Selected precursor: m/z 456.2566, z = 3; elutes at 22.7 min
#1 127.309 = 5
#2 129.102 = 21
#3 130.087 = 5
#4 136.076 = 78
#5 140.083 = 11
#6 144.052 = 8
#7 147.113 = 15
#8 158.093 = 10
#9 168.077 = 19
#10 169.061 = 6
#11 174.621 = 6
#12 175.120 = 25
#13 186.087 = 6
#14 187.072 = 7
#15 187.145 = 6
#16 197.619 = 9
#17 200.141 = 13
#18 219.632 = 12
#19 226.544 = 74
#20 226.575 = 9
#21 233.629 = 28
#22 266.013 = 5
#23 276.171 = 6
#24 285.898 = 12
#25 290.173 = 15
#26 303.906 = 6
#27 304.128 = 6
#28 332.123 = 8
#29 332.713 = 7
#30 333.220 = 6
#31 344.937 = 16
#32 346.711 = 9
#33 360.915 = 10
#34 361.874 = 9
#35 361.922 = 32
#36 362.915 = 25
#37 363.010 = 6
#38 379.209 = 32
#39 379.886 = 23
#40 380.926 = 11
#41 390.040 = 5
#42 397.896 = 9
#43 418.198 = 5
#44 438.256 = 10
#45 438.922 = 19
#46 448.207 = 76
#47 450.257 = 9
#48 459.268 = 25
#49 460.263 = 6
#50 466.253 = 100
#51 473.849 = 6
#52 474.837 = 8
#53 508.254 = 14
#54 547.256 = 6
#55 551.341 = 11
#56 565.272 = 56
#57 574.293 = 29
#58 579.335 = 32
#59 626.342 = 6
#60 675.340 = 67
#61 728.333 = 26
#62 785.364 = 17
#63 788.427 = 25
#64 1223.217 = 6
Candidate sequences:
  TRAHLLTDNLGR - 0.99
Mods: none; Mass error: +0.2 ppm; Backbone bonds with an ion: 6 of 11
Explained peaks: 158.093 y1-17 | 175.120 y1 | 233.629 b4^2+ | 290.173 b5^2+ | 346.711 b6^2+ | 438.256 a4 | 450.257 prec-18^3+ | 459.268 y4 | 466.253 b4 | 551.341 a5 | 574.293 y5 | 579.335 b5 | 675.340 y6 | 788.427 y7
Probable co-eluting peptide: QGYGEGFR [z=2] - 186.087 b2 | 379.209 y3 | 508.254 y4 | 565.272 y5 | 728.333 y6

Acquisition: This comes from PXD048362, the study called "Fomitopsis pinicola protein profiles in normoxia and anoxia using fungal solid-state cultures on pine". Material from Fomitopsis pinicola was analysed. Proteolysis: trypsin. Instrument used: Orbitrap Exploris 480.